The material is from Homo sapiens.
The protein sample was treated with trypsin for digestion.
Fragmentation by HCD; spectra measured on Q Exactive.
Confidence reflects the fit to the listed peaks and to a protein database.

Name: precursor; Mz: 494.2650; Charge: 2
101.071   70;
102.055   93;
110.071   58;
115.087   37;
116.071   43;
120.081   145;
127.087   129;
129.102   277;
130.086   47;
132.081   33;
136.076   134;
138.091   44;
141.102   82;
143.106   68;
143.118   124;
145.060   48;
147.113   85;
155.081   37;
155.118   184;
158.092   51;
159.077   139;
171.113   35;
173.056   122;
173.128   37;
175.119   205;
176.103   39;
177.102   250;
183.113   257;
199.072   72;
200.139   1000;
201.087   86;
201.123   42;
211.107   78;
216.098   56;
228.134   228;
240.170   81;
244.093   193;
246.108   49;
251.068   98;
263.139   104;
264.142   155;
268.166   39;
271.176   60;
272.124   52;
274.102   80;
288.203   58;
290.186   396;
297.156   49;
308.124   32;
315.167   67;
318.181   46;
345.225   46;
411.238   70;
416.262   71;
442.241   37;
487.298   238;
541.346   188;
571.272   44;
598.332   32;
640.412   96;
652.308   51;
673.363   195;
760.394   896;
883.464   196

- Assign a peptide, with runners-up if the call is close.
  #1 NLSE(+57.02)AQLR 90%

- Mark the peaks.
  immonium Q (101.071), y1-NH3 (158.092), y1 (175.119), a2 (200.139), b2-NH3 (211.107), b2 (228.134), y2-NH3 (271.176), y2 (288.203), b3-H2O (297.156), b3 (315.167), y3 (416.262), y4 (487.298), y5 (673.363), y6 (760.394)

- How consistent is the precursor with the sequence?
  Error +1.0 ppm vs. calculated m/z 494.2645.

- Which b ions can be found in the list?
  b2 and b3.

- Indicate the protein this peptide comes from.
  Calmodulin-like protein 5 (CALML5, Q9NZT1), residues 43 to 50.